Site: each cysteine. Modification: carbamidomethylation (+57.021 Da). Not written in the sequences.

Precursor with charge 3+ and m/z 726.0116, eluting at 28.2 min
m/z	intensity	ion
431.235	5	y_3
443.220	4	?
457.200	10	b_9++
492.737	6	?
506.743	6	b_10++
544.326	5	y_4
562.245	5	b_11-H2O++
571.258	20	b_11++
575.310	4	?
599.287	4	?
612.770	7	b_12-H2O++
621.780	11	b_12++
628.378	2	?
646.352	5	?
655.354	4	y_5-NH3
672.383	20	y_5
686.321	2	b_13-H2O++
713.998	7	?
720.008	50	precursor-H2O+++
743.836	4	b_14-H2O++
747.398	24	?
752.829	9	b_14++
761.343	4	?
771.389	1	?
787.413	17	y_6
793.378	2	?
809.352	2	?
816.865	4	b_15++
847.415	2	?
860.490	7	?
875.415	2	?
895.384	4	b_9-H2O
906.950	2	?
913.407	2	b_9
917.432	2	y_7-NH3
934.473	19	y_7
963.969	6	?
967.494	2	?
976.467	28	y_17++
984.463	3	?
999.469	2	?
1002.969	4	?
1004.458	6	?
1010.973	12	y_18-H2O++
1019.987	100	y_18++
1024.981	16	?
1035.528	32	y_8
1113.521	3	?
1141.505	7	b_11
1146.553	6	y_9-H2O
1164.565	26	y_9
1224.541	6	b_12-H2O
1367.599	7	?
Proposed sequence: HSGRPGGM[Dioxidation]TVETFDQLQQR
Certainty: 0.80

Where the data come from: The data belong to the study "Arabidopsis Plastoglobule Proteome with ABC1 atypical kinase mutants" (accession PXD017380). The biological material was derived from Arabidopsis thaliana. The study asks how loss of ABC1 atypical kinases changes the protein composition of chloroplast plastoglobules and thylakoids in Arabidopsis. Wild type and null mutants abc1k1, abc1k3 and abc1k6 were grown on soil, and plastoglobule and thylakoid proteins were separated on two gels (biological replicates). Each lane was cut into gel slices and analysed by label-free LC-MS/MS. Sample details: strain: Col-0; time: 2.5 weeks growth; medium: soil, 16 hour photoperiod. Proteolysis was carried out with trypsin. Spectra were acquired on Q Exactive.